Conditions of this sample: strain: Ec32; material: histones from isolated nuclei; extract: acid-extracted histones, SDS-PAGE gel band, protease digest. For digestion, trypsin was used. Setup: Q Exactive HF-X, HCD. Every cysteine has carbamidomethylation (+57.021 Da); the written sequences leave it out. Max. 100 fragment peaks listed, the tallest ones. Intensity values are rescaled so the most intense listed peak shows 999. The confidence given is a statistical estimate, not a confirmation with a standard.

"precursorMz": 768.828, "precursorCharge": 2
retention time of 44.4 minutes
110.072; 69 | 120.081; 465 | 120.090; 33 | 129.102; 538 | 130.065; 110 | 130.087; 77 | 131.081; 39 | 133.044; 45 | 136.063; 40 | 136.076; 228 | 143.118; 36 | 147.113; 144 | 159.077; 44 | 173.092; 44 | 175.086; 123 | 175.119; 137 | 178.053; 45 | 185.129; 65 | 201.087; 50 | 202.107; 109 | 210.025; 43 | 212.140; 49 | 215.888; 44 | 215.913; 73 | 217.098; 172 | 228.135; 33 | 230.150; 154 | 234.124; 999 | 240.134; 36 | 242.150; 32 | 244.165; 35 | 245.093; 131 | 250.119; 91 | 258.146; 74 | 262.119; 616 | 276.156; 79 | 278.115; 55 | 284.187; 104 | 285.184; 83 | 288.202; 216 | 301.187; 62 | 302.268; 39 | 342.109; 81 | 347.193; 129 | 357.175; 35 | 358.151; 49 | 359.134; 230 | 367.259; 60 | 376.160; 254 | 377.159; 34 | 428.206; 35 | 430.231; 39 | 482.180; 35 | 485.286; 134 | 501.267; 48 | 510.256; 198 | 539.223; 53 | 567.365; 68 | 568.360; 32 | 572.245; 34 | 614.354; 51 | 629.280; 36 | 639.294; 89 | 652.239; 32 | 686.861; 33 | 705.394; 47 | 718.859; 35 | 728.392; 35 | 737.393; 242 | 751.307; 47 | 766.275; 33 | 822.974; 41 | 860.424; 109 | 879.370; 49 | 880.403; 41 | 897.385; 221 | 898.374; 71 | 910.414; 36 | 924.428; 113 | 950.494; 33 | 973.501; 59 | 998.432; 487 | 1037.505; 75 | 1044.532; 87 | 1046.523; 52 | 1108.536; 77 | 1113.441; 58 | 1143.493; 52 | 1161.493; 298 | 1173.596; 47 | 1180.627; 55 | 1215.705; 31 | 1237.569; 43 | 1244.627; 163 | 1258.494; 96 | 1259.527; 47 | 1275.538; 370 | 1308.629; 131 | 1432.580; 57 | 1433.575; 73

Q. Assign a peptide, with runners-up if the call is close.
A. NFNYTEEEYAEK
Estimated confidence: 99%
Competing matches: none in contention

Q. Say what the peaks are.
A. immonium F = 120.08 | y1-H2O = 129.10 | y1-NH3 = 130.09 | immonium Y = 136.08 | y1 = 147.11 | AE-CO internal = 173.09 | AE internal = 201.09 | a2 = 234.12 | b2-NH3 = 245.09 | NY-CO internal = 250.12 | y2-H2O = 258.15 | b2 = 262.12 | y2 = 276.16 | NY internal = 278.12 | y3 = 347.19 | b3-H2O = 358.15 | b3-NH3 = 359.13 | b3 = 376.16 | y4 = 510.26 | b4 = 539.22 | y9-H2O 2+ = 572.25 | y5 = 639.29 | b6-H2O = 751.31 | y7-H2O = 879.37 | y7 = 897.39 | y8 = 998.43 | y9-H2O = 1143.49 | y9 = 1161.49 | y10 = 1275.54